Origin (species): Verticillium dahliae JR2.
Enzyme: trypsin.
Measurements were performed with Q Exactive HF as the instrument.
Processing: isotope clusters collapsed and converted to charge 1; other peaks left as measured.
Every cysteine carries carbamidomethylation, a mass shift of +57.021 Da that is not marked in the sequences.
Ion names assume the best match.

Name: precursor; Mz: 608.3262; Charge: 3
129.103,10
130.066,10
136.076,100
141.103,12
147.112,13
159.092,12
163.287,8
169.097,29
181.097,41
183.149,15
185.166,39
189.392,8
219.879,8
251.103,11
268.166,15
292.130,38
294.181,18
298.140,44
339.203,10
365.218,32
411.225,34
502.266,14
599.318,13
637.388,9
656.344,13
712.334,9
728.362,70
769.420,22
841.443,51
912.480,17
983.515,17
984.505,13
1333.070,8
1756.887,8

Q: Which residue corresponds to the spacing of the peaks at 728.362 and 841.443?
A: The difference is 113.081, which corresponds to leucine or isoleucine (L/I), residue mass 113.084.

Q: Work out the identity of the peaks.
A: imm Y at 136.076, y6 at 728.362, y7 at 841.443, b2 at 292.130, y3 at 365.218, b7 at 769.420, y2 at 294.181, y9 at 983.515, y8 at 912.480, internal LPG at 268.166, b4 at 502.266, b5 at 599.318, y1 at 147.112, b6 at 656.344, internal QPL at 339.203, y1-H2O at 129.103

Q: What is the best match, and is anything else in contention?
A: YQPLPGLAAALESFAFK
Confidence: 0.90

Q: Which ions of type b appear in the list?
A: b2, b4, b5, b6 and b7.

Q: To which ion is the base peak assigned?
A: m/z 136.076 is assigned as imm Y, that is, the immonium ion of tyrosine.

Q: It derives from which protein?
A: Cytochrome b-c1 complex subunit 2, mitochondrial (BJF96_g4910, A0A2J8D2Q4), residues 71 to 87.